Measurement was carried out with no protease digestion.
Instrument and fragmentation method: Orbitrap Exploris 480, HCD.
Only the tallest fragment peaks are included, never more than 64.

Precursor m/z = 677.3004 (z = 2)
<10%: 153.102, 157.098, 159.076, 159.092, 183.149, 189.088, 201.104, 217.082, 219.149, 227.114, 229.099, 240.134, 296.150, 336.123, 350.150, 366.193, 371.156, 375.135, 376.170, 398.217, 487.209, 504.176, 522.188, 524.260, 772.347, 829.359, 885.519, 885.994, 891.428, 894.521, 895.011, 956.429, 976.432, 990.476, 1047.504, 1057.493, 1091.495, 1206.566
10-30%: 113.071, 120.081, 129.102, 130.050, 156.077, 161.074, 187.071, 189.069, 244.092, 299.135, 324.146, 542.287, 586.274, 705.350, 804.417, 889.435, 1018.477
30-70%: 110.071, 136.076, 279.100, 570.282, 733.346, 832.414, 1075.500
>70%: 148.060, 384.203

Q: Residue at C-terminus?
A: Glutamate, symbol E.

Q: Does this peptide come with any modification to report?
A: None.

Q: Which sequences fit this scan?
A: FVHWYVGEGME - secure

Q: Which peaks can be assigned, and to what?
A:
110.071  imm H
120.081  imm F
129.102  VG-CO internal
130.050  y1-H2O
136.076  imm Y
148.060  y1
157.098  VG internal
159.076  GE-CO internal
159.092  imm W
161.074  GM-CO internal
187.071  GE internal
189.069  GM internal
219.149  a2
244.092  GEG internal
279.100  y2
296.150  HW-CO internal
324.146  HW internal
336.123  y3
350.150  WY internal
366.193  b3-H2O
375.135  GEGM internal
384.203  b3
487.209  HWY internal
504.176  y5-H2O
522.188  y5
542.287  a4
570.282  b4
586.274  VHWY internal
705.350  a5
733.346  b5
804.417  a6
832.414  b6
889.435  b7
1018.477  b8
1047.504  a9
1057.493  b9-H2O
1075.500  b9